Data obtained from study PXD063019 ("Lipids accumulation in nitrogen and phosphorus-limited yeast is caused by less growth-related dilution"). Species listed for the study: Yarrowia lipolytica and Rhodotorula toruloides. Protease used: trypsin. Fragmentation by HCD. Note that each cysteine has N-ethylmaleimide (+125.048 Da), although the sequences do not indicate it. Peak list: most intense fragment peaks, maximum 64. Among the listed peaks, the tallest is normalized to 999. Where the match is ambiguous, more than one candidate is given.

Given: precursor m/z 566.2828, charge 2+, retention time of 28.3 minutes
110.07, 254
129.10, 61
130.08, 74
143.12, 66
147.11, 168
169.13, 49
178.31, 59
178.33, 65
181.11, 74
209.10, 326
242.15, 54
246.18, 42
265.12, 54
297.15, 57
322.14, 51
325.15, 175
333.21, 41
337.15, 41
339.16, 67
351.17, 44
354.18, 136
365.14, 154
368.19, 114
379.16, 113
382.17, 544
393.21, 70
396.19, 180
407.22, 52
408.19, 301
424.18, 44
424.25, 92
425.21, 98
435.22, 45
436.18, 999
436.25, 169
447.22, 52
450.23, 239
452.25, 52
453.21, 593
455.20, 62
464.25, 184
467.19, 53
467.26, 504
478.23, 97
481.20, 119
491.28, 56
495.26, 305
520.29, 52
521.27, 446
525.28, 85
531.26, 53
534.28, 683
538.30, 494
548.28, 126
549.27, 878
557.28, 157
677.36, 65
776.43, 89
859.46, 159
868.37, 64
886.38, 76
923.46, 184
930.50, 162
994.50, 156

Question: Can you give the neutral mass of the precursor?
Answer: Evaluating 2 × (m/z − 1.00728) gives 1130.551 Da.

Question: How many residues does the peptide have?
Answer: Residue count: 10.

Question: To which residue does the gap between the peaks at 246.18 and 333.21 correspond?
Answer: The peaks are 87.03 apart, matching serine (S) with residue mass 87.03.

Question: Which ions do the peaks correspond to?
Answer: 147.11 y1, 246.18 y2, 333.21 y3, 491.28 y5, 677.36 y6, 776.43 y7, 923.46 y8, 994.50 y9, 209.10 b2, 455.20 b4, 886.38 b8, 129.10 y1-H2O, 130.08 y1-NH3, 859.46 y8-CH4SO, 930.50 y9-CH4SO, 868.37 b8-H2O, 181.11 a2, 534.28 prec-CH4SO++, 557.28 prec-H2O++, 110.07 Imm-H

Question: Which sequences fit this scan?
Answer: HAM(ox)VWGTSVK
Reliability: firm

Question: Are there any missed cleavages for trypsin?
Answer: Zero missed sites.